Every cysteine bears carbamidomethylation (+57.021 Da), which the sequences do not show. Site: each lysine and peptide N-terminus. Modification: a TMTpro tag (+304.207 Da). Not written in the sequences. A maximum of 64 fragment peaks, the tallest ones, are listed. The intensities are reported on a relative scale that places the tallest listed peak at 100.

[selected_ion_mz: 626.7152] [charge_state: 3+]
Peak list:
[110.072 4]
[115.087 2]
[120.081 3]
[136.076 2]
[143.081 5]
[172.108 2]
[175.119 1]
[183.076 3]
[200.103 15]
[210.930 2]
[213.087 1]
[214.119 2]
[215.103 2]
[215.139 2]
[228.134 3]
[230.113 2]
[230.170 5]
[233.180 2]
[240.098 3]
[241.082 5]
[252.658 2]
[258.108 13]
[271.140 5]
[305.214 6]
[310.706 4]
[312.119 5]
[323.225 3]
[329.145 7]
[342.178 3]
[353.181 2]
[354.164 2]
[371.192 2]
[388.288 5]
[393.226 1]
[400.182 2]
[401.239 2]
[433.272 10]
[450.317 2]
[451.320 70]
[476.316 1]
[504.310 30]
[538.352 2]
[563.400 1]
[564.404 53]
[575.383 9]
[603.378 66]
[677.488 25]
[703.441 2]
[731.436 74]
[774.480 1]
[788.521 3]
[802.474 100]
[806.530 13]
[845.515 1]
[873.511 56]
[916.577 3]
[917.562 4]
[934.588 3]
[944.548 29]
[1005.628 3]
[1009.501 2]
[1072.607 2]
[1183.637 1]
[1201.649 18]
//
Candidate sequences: {"QAVQAAAQELLK": "99%"}
PTMs: only the fixed ones
Precursor error: +0.3 ppm
Explained intensity: 91%
From protein: Aspartyl aminopeptidase (DNPEP, A0A9F2NNV5)
Residues: 7-18
Fragment ions: 802.474 (b5), 731.436 (b4), 451.320 (y1), 603.378 (b3), 873.511 (b6), 564.404 (y2), 504.310 (b2), 944.548 (b7), 677.488 (y3), 1201.649 (b9), 200.103 (QA internal), 258.108 (QE internal), 806.530 (y4), 433.272 (b1), 575.383 (a3), 329.145 (AQE internal), 305.214 (whole tag), 143.081 (AA internal), 271.140 (QAA internal), 917.562 (y5-NH3), 1005.628 (y6), 240.098 (QE-H2O internal), 934.588 (y5), 788.521 (y4-H2O), 916.577 (y5-H2O), 228.134 (VQ internal), 342.178 (QAAA internal), 371.192 (QEL internal), 1072.607 (b8), 172.108 (QA-CO internal), 115.087 (AA-CO internal), 214.119 (AAA internal), 230.113 (QE-CO internal), 703.441 (a4), 353.181 (QEL-H2O internal), 400.182 (AAQE internal), 1183.637 (b9-H2O), 774.480 (a5), 476.316 (a2), 845.515 (a6)

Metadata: The sample comes from Python bivittatus. The study asks how post-prandial cardiac hypertrophy in Burmese pythons regresses during fasting after a meal. Python ventricular tissue from several feeding timepoints (2 pythons per timepoint, 2 preparations per ventricle) was profiled by TMT-based proteomics alongside transcriptomics, and FoxO1 function was tested in cultured cardiomyocytes treated with post-fed python plasma. Enzymatic digestion was performed using trypsin. Recorded on Q Exactive HF-X. Where isotope peaks gave a fragment's charge, it was converted to its singly charged m/z.